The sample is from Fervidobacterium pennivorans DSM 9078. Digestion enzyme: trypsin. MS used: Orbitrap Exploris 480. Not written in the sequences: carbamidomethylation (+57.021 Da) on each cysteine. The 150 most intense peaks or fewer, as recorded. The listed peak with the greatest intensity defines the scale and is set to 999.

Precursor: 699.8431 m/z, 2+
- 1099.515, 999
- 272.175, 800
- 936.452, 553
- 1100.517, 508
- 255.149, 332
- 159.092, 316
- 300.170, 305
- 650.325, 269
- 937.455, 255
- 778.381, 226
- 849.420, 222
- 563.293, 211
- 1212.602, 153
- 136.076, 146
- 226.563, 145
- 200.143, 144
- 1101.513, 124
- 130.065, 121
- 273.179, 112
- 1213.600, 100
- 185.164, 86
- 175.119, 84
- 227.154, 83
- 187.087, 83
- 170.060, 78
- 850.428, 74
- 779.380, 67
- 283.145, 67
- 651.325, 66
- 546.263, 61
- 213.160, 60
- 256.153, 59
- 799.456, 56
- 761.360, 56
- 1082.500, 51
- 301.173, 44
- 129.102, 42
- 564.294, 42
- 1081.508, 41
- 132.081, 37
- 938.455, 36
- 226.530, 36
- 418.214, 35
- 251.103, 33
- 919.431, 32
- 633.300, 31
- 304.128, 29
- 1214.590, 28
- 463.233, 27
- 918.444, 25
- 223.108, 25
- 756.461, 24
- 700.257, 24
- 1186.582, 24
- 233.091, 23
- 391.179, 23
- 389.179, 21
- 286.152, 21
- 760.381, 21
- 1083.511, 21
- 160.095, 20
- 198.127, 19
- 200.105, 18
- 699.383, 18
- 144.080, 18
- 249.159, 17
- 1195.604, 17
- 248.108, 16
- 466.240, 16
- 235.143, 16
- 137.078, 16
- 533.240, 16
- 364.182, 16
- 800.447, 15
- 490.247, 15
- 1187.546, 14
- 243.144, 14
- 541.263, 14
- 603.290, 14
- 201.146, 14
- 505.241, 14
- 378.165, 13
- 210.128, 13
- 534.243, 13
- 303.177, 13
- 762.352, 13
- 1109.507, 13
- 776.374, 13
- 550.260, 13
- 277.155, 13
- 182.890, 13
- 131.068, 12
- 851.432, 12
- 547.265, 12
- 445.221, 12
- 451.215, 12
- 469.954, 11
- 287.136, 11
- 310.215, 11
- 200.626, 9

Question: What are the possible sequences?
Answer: WLYSAQSPYQR
Confidence: 0.99

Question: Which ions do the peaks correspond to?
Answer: 136.076 Y immonium; 137.078 Y immonium iso1; 159.092 W immonium; 160.095 W immonium iso1; 175.119 y1; 223.108 int(YS-28); 233.091 int(YS-18); 249.159 int(LY-28); 251.103 int(YS); 272.175 a2; 273.179 a2 iso1; 277.155 int(LY); 286.152 y2-17; 287.136 int(SAQ); 300.170 b2; 301.173 b2 iso1; 303.177 y2; 389.179 int(PYQ); 445.221 b3-18; 463.233 b3; 466.240 y3; 546.263 y4-17; 547.265 y4-17 iso1; 550.260 b4; 563.293 y4; 564.294 y4 iso1; 603.290 b5-18; 633.300 y5-17; 650.325 y5; 651.325 y5 iso1; 761.360 y6-17; 778.381 y6; 779.380 y6 iso1; 849.420 y7; 850.428 y7 iso1; 851.432 y7 iso2; 918.444 y8-18; 919.431 y8-17; 936.452 y8; 937.455 y8 iso1; 938.455 y8 iso2; 1081.508 y9-18; 1099.515 y9; 1100.517 y9 iso1; 1101.513 y9 iso2; 1212.602 y10; 1213.600 y10 iso1